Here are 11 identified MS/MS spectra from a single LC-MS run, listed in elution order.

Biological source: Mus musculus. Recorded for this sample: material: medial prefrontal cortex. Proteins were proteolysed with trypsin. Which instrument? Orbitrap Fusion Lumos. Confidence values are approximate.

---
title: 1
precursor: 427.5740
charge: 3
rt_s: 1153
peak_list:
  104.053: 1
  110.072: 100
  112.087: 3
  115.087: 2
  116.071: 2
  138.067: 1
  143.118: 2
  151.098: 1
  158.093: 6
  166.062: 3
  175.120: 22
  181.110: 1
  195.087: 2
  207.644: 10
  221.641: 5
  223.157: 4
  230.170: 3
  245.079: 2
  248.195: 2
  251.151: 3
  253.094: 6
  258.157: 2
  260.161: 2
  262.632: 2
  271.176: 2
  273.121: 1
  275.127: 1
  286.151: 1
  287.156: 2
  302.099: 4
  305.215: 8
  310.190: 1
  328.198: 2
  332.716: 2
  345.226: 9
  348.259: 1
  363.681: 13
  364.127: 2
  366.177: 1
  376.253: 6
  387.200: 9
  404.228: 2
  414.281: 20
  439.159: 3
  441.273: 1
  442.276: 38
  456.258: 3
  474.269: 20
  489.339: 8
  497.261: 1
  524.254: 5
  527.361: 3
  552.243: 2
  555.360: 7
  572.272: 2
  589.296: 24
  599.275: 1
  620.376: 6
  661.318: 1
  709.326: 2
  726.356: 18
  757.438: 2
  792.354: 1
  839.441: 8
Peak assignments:
immonium H	110.072
b1+	442.276
y5+	589.296
y1+	175.120
y4+	474.269
a1+	414.281
y6+	726.356
y6++	363.681
y3+	345.226
tag ion	305.215
y7+	839.441
b2+	555.360
int(HD)	253.094
y1-NH3+	158.093
b1++	221.641
int(DEG)	302.099
int(IH-CO)	223.157
immonium R-NH3	112.087
y4-H2O+	456.258
int(HDEG)	439.159
a2+	527.361
int(IH)	251.151
b4++	404.228
y3-NH3+	328.198
int(DE)	245.079
y6-NH3+	709.326
y5-NH3+	572.272
y2-NH3+	271.176
b6++	497.261
int(IHD)	366.177
Interpretation: [TMTpro]-HIHDEGLR (secure)
Elemental formula: C49[13C]7H90N16[15N]2O16
Error: +3.4 ppm
Intensity explained: 79%
Residues the ladder does not order: none
Probably co-isolated: [TMTpro]-ALMHHPDR/3 at m/z 427.57, with y3+ 387.200, b2+ 489.339, b3+ 620.376, y5+ 661.318, b4+ 757.438, y6+ 792.354

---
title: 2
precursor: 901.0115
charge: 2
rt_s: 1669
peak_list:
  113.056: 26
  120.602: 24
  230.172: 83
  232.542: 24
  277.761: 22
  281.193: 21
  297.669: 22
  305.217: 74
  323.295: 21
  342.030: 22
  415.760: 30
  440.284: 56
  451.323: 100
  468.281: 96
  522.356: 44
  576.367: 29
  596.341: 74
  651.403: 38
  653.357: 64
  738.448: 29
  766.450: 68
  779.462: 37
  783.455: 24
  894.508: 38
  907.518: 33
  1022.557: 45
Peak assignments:
y1+	451.323
b1+	468.281
b2+	596.341
tag ion	305.217
b4+	766.450
b3+	653.357
a1+	440.284
b6+	1022.557
y2+	522.356
y3+	651.403
b5+	894.508
y4+	779.462
y5+	907.518
a4+	738.448
Interpretation: [TMTpro]-YQGLQQQEAK[TMTpro] (secure)
Elemental formula: C67[13C]14H131N17[15N]4O24
Error: +3.2 ppm
Intensity explained: 69%
Residues the ladder does not order: none

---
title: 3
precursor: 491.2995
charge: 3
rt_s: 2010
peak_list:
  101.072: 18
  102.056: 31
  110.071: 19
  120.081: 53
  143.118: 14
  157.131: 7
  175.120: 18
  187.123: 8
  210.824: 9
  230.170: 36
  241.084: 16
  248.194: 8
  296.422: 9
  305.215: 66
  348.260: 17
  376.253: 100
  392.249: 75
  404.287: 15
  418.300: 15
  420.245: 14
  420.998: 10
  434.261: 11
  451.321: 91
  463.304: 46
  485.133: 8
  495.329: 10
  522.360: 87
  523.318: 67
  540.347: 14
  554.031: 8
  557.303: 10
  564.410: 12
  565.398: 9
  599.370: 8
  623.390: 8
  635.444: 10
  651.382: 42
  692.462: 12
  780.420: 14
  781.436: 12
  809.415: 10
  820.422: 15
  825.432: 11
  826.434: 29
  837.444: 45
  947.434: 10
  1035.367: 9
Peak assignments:
b1+	376.253
y1+	451.321
y2+	522.360
b2+	523.318
tag ion	305.215
immonium F	120.081
b5+	837.444
b3+	651.382
immonium E	102.056
immonium Q	101.072
a1+	348.260
b5-NH3+	820.422
b4+	780.420
y4+	692.462
y3+	635.444
a2+	495.329
a3+	623.390
Interpretation: [TMTpro]-AFQEGIAK[TMTpro] (secure)
Elemental formula: C55[13C]14H112N12[15N]4O18
Error: +5.1 ppm
Intensity explained: 59%
Residues the ladder does not order: none

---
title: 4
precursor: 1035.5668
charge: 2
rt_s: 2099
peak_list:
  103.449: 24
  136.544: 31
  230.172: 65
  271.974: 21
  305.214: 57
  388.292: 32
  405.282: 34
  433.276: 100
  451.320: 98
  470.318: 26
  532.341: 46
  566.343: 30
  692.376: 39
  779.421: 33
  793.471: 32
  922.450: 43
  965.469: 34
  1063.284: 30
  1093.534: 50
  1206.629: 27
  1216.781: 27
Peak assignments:
b1+	433.276
y1+	451.320
tag ion	305.214
b7+	1093.534
b2+	532.341
b3+	692.376
b6+	965.469
a1+	405.282
y4+	793.471
y2+	566.343
b8+	1206.629
Interpretation: [TMTpro]-QVC[Carbamidomethyl]SGEQLANLDK[TMTpro] (secure)
Elemental formula: C75[13C]14H150N20[15N]4O29S
Error: +5.7 ppm
Intensity explained: 62%
Residues the ladder does not order: S4-E6, N10-L11

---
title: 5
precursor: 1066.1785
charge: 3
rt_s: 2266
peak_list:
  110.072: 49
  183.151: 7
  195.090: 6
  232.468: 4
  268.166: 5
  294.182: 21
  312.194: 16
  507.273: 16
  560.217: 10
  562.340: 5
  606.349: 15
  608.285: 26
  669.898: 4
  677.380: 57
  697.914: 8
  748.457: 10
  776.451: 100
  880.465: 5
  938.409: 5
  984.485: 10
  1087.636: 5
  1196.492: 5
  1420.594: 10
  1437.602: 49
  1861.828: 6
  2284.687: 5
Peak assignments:
b5+	776.451
b4+	677.380
y14+	1437.602
immonium H	110.072
y5+	608.285
int(PLT-H2O)	294.182
b2+	507.273
int(PLT)	312.194
b3+	606.349
a5+	748.457
y14-NH3+	1420.594
b11++	697.914
int(HG)	195.090
b8+	1087.636
b14++	880.465
y9+	938.409
y11+	1196.492
int(PLTLH)	562.340
int(AVP)	268.166
Interpretation: [TMTpro]-SDVAVPLTLHGYSDPGSEESGADC[Carbamidomethyl]SVSR (probable)
Elemental formula: C127[13C]7H211N35[15N]2O51S
Error: +5.8 ppm
Intensity explained: 90%
Residues the ladder does not order: S1-D2, P6-T8, L9-G11, Y12-D14, P15-S17, S20-D23, C24-R28

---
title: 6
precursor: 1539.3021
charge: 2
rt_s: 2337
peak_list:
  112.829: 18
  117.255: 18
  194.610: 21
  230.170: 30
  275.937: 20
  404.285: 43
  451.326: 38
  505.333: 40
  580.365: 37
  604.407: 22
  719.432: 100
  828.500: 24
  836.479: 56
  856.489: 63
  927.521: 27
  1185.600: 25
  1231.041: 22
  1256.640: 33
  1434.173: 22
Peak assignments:
b4+	719.432
b5+	856.489
y5+	836.479
b1+	404.285
b2+	505.333
y1+	451.326
y2+	580.365
b9+	1256.640
b6+	927.521
b8+	1185.600
b3+	604.407
Interpretation: [TMTpro]-VTVDHAEEATVGQAEEATVGQAEK[TMTpro] (probable)
Elemental formula: C118[13C]14H215N31[15N]4O48
Error: +2.8 ppm
Intensity explained: 73%
Residues the ladder does not order: T10-V19, G20-A22

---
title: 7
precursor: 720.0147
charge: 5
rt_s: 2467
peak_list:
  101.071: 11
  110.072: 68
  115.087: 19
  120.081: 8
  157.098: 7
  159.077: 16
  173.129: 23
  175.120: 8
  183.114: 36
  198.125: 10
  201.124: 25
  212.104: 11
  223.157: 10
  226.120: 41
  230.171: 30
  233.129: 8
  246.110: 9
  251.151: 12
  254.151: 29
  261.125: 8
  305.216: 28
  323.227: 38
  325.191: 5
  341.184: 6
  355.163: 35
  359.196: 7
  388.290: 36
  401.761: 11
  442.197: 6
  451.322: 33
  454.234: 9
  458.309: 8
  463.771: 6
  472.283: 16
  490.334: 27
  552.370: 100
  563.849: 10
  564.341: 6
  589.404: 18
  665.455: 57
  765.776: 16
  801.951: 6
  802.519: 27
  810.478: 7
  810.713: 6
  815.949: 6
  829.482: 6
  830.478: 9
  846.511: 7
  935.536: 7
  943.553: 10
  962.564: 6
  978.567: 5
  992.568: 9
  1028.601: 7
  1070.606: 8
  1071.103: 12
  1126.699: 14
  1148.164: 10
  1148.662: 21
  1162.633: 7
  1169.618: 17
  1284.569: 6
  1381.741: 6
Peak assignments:
y2+	552.370
immonium H	110.072
y3+	665.455
int(PQE)	355.163
y1+	451.322
tag ion	305.216
y4+	802.519
int(VGK[TMTpro])	589.404
y7+	1126.699
y4++	401.761
immonium Q	101.071
y7++	563.849
int(PQEVGK[TMTpro])	943.553
int(SAS)	246.110
int(PQEV)	454.234
y5++	458.309
immonium F	120.081
int(SPQE)	442.197
int(PNL)	325.191
y20+++	978.567
Interpretation: [TMTpro]-LSASPQEVGK[TMTpro]PYLESFQPNLHITK[TMTpro] (probable)
Elemental formula: C146[13C]21H266N34[15N]6O46
Error: +3.9 ppm
Intensity explained: 44%
Residues the ladder does not order: L1-S4, P5-Q17, P18-N19

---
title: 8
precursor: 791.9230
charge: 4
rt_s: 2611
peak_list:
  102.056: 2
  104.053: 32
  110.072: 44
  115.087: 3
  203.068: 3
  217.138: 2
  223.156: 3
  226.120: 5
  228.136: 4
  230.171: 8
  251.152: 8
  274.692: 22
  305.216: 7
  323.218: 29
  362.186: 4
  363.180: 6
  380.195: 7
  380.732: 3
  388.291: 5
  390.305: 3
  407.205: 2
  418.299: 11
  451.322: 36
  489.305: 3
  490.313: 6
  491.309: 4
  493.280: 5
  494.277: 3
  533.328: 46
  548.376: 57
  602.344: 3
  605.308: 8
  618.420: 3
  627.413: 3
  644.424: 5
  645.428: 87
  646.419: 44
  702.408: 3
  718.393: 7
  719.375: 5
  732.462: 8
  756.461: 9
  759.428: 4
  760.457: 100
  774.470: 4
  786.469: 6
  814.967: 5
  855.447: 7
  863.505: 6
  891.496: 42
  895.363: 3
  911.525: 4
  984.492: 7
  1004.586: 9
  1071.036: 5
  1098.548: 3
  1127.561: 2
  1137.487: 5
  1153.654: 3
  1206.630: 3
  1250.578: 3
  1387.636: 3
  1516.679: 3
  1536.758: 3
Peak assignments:
b4+	760.457
y3+	645.428
y2+	548.376
b2+	533.328
immonium H	110.072
b3+	646.419
b5+	891.496
y1+	451.322
immonium M	104.053
y3++	323.218
y2++	274.692
b1+	418.299
b6+	1004.586
y4-H2O+	756.461
int(HL)	251.152
int(PQHLE)	605.308
a4+	732.462
int(HLE)	380.195
int(PQHLEL)	718.393
tag ion	305.216
a5+	863.505
int(PQH)	363.180
int(HLEL)	493.280
b16++	1071.036
int(PQ)	226.120
y11++	814.967
int(HLE-H2O)	362.186
y5+	911.525
y4+	774.470
int(LN)	228.136
b11+	1536.758
b8+	1206.630
y3-H2O+	627.413
a3+	618.420
int(SD)	203.068
int(HL-CO)	223.156
a1+	390.305
y7+	1153.654
y9++	702.408
b17++	1127.561
immonium E	102.056
Interpretation: [TMTpro]-LDLNMLSDSENPQHLELHEPPK[TMTpro] (secure)
Elemental formula: C126[13C]14H224N32[15N]4O44S
Error: +5.1 ppm
Intensity explained: 88%
Residues the ladder does not order: S7-D8, S9-N11, P12-Q13, H14-L15

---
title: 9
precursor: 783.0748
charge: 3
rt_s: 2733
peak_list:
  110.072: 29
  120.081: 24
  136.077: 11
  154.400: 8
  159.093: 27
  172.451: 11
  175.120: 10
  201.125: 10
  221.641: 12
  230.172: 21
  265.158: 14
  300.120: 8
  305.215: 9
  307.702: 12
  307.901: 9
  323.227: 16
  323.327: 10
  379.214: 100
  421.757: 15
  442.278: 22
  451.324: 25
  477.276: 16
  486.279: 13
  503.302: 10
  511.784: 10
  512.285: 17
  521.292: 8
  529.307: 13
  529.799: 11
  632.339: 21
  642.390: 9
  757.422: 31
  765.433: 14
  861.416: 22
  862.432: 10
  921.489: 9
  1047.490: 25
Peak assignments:
b4++	379.214
b4+	757.422
immonium H	110.072
immonium W	159.093
y8+	1047.490
y7+	861.416
b1+	442.278
y5+	632.339
b6-H2O++	477.276
b2++	265.158
b2+	529.307
b6++	486.279
b1++	221.641
b7++	529.799
y1+	175.120
int(SI)	201.125
y4+	503.302
tag ion	305.215
b3+	642.390
Interpretation: [TMTpro]-HSIDITSELWNDELQSR (probable)
Elemental formula: C95[13C]7H160N26[15N]2O35
Error: +10.6 ppm
Intensity explained: 63%
Residues the ladder does not order: I5-T6, E8-L9, N11-D12, L14-S16

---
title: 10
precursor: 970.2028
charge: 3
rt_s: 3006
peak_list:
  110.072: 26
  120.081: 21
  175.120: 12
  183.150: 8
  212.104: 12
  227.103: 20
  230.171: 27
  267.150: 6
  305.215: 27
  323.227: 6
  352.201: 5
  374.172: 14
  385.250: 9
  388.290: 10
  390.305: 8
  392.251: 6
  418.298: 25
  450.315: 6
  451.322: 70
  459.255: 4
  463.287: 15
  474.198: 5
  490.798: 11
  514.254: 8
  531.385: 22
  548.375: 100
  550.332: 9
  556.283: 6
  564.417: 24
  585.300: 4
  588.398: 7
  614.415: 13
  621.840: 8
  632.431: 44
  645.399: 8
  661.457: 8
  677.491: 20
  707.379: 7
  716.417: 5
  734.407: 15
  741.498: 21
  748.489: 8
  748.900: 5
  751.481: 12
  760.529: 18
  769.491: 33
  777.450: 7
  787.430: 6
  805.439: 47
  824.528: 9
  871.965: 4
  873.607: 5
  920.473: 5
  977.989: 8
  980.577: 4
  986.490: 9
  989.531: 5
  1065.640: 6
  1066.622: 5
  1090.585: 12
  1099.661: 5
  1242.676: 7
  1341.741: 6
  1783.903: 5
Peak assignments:
y2+	548.375
y1+	451.322
b6+	805.439
tag ion	305.215
immonium F	120.081
b5+	734.407
b2+	463.287
int(PEF)	374.172
b9+	1090.585
y3+	661.457
int(PLSTD)	514.254
y4+	748.489
a6+	777.450
b1+	392.251
b6-H2O+	787.430
b8+	989.531
Interpretation: [TMTpro]-SAPSSAPSTPLSTDAPEFLSIPK[TMTpro] (probable)
Elemental formula: C118[13C]14H212N26[15N]4O42
Error: +4.8 ppm
Intensity explained: 40%
Residues the ladder does not order: P3-S5, P7-S8, P10-L19

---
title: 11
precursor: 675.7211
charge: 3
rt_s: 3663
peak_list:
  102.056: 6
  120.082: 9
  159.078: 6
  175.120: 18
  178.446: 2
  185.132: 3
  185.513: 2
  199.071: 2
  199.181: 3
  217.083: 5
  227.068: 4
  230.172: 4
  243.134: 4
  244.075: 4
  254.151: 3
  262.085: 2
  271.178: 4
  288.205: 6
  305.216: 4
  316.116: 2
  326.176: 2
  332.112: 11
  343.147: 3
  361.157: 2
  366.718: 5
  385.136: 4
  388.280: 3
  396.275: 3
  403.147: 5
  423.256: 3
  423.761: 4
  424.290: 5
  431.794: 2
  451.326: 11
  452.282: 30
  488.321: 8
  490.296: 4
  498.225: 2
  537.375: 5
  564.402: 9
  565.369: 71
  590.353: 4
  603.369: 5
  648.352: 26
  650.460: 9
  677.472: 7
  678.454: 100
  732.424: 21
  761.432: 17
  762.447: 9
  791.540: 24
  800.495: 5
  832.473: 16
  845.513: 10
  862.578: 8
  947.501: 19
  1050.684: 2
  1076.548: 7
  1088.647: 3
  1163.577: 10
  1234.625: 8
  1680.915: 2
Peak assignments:
b3+	678.454
b2+	565.369
b1+	452.282
y5+	648.352
b4+	791.540
y8+	947.501
y1+	175.120
y6+	761.432
y7+	832.473
int(SED)	332.112
y10+	1163.577
immonium F	120.082
a3+	650.460
y11+	1234.625
b5+	862.578
y4+	488.321
y9+	1076.548
y2+	288.205
immonium E	102.056
int(AS)	159.078
int(ASED)	403.147
a1+	424.290
a2+	537.375
int(SE)	217.083
tag ion	305.216
y2-NH3+	271.178
int(C[Carbamidomethyl]T-H2O)	244.075
int(C[Carbamidomethyl]TV-H2O)	343.147
int(C[Carbamidomethyl]T)	262.085
int(C[Carbamidomethyl]TV)	361.157
int(SE-H2O)	199.071
int(EDA)	316.116
Interpretation: [TMTpro]-FLLLASEDALC[Carbamidomethyl]TVLR (secure)
Elemental formula: C85[13C]7H154N20[15N]2O26S
Error: +5.6 ppm
Intensity explained: 75%
Residues the ladder does not order: T12-V13